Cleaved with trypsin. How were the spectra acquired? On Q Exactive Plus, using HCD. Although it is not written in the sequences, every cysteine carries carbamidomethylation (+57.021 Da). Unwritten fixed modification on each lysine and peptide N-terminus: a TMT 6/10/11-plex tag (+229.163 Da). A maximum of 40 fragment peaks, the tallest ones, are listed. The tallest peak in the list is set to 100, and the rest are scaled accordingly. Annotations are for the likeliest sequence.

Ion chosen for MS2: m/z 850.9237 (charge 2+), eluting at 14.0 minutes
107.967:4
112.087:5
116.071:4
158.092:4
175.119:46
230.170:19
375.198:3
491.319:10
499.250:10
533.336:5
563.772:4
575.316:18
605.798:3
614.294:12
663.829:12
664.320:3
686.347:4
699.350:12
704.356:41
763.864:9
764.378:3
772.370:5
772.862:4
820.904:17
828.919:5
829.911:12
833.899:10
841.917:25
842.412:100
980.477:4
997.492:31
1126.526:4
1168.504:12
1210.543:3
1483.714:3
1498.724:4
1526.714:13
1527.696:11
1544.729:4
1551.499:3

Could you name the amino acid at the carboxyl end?
R = arginine.

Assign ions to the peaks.
175.12 [y1 +R], 375.20 [y3 +AE], 575.32 [y5 +TV], 704.36 [y6 +E], 1168.50 [y10], 533.34 [b2 +FR], 997.49 [b6], 499.25 [b6 2+], 1126.53 [b7 +E], 563.77 [b7 2+], 614.29 [b8 2+ +T], 663.83 [b9 2+ +V], 699.35 [b10 2+ +A], 1526.71 [b11 +E], 763.86 [b11 2+], 158.09 [y1-NH3], 686.35 [y6-H2O], 980.48 [b6-NH3], 1210.54 [b8-NH3], 1498.72 [a11], 841.92 [precursor-H2O 2+], 842.41 [precursor-NH3 2+], 112.09 [imm(R-NH3)], 230.17 [intact tag]

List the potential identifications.
FRGEYDETVAER - 99%